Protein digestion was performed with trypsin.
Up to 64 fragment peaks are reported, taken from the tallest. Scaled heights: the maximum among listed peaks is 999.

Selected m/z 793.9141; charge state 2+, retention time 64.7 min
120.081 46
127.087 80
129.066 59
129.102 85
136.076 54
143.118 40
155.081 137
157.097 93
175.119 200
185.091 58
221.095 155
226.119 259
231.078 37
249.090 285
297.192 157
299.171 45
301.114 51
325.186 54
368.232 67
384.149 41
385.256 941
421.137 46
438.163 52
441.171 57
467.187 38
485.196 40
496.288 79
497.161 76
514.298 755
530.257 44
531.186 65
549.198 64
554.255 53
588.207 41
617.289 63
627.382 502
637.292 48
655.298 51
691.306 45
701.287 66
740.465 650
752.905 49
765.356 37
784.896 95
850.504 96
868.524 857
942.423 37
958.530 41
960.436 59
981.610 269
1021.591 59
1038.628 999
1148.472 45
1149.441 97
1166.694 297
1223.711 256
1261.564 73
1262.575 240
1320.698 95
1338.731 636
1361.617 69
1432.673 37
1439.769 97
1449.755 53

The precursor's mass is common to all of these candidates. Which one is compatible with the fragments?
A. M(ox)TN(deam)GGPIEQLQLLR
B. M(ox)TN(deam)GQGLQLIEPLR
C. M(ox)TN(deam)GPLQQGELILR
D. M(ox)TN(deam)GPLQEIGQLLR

B, which is M(ox)TN(deam)GQGLQLIEPLR. A count of matched b and y ions gives 7 for A, 15 for B, 7 for C and 7 for D.

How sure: high
Peaks accounted for:
y1 175.119
b2-64 185.091
a2 221.095
b2-18 231.078
b2 249.090
QGL internal 299.171
N(deam)GQ internal 301.114
y3-17 368.232
y3 385.256
b4 421.137
b5-64 485.196
y4-18 496.288
y4 514.298
b5-18 531.186
b5 549.198
b6-18 588.207
y5 627.382
b7-18 701.287
y6 740.465
y7 868.524
b9 960.436
y8 981.610
y9 1038.628
y10 1166.694
y11 1223.711
y12 1338.731